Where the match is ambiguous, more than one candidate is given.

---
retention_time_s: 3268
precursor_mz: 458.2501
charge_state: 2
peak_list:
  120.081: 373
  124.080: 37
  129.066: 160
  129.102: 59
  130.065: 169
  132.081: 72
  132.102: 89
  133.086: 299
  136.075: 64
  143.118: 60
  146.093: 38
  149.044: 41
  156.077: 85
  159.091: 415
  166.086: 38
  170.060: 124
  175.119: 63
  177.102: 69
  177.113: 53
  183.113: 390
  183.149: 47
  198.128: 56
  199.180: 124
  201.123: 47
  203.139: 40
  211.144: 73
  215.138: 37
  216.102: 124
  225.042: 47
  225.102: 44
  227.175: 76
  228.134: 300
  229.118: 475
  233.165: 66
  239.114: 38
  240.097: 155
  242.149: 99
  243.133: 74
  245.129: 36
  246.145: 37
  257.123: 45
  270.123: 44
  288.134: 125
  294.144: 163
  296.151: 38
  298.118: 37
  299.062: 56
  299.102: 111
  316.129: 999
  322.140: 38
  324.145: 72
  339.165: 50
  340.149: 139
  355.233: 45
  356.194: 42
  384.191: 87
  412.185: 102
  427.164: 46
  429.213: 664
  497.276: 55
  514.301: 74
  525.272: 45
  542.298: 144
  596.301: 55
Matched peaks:
| m/z | ion |
|---|---|
| 246.15 | y2 |
| 316.13 | b2 |
| 429.21 | b3 |
| 542.30 | b4 |
| 228.13 | y2-H2O |
| 229.12 | y2-NH3 |
| 356.19 | y3-H2O |
| 298.12 | b2-H2O |
| 288.13 | a2 |
| 514.30 | a4 |
| 355.23 | int(LLQ) |
| 159.09 | imm W |
Ranked matches:
* WELLQQV 90%
Mods: none; Theoretical neutral mass: 914.4862 Da; Explained intensity: 42%; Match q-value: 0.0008; Neutral mass: 914.486 Da; Specificity: one end was not made by the enzyme

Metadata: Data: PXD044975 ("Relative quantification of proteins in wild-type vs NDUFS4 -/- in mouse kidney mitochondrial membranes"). Origin (species): Mus musculus. Enzymatic digestion was performed using trypsin. Acquisition: HCD on Q Exactive HF.